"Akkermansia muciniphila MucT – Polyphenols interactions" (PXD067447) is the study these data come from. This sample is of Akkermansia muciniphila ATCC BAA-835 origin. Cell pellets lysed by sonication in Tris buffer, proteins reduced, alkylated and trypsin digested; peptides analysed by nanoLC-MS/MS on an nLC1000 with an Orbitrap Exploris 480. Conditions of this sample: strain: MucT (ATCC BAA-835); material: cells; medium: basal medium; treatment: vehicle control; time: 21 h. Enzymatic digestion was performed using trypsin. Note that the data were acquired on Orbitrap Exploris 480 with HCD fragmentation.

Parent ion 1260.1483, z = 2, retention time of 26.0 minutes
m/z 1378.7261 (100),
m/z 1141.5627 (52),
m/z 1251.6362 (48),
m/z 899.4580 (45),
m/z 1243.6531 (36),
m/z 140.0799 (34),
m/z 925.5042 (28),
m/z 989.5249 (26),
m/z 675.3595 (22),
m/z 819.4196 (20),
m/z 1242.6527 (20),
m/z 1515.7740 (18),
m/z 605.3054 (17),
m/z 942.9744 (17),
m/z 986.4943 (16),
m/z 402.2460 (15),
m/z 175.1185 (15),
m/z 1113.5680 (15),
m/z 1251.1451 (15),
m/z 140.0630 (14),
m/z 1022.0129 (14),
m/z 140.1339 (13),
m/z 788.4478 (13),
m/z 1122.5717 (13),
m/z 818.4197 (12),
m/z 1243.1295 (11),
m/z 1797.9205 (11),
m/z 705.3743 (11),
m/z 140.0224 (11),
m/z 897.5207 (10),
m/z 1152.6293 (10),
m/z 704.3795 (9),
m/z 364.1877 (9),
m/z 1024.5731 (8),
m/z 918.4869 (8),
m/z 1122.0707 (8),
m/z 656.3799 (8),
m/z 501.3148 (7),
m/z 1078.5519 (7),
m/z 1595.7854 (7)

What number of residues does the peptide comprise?
Peptide length = 23 residues.

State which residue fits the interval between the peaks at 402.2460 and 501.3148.
Observed 99.0688, residue mass 99.0684, matched to valine (V).

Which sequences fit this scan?
  LYSIASSPNAHPEQVHLC(+71.04)VGAVR: 90%

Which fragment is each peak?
[(175.1185, "y1"), (364.1877, "b3"), (402.2460, "y4"), (501.3148, "y5"), (675.3595, "y6"), (788.4478, "y7"), (819.4196, "b8"), (899.4580, "y16^2"), (925.5042, "y8"), (942.9744, "y17^2"), (986.4943, "y18^2"), (1022.0129, "y19^2"), (1024.5731, "y9"), (1078.5519, "y20^2"), (1113.5680, "y21-NH3^2"), (1122.0707, "y21^2"), (1122.5717, "y21^2 iso1"), (1141.5627, "b11"), (1152.6293, "y10"), (1251.1451, "precursor-H2O^2"), (1251.6362, "precursor-NH3^2"), (1378.7261, "y12"), (1515.7740, "y13"), (1797.9205, "y16")]

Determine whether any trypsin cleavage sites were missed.
No.

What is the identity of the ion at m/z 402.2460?
m/z 402.2460 represents y4, namely the last 4 residues (GAVR), charge 1+.

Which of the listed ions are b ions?
b3, b8 and b11.